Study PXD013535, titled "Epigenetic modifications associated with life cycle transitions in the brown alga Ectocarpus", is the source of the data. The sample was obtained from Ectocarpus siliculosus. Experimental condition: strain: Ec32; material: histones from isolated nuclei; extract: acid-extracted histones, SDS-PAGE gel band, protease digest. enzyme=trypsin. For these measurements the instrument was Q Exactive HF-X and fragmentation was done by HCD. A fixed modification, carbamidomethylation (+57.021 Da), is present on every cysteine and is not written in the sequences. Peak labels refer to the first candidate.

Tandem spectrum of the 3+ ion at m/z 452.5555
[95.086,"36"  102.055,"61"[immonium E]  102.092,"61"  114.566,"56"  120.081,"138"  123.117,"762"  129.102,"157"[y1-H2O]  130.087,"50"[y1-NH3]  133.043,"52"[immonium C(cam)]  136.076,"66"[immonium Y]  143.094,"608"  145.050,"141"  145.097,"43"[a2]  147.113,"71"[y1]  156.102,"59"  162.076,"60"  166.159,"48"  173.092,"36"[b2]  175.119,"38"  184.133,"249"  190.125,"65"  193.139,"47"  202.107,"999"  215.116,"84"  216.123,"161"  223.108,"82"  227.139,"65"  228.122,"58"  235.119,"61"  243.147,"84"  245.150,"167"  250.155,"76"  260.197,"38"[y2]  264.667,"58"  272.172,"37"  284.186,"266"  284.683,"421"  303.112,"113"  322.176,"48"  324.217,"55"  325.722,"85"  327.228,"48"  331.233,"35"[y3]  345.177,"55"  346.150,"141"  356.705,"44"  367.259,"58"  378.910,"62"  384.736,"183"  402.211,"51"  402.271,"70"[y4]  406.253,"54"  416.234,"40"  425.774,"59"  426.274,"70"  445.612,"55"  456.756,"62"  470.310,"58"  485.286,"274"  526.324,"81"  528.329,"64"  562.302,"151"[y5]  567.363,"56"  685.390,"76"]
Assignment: ATSYEEICAAIK
Reliability: very likely, 90%
Alternative assignments: n/a
Mods: only the fixed ones
Theoretical neutral mass: 1354.6439 Da
Error: +0.6 ppm
Matched intensity: 11%
Source protein: Glyceraldehyde-3-phosphate dehydrogenase (GAP, D7FSU9)
Protein positions: 294-305
Organism: Ectocarpus siliculosus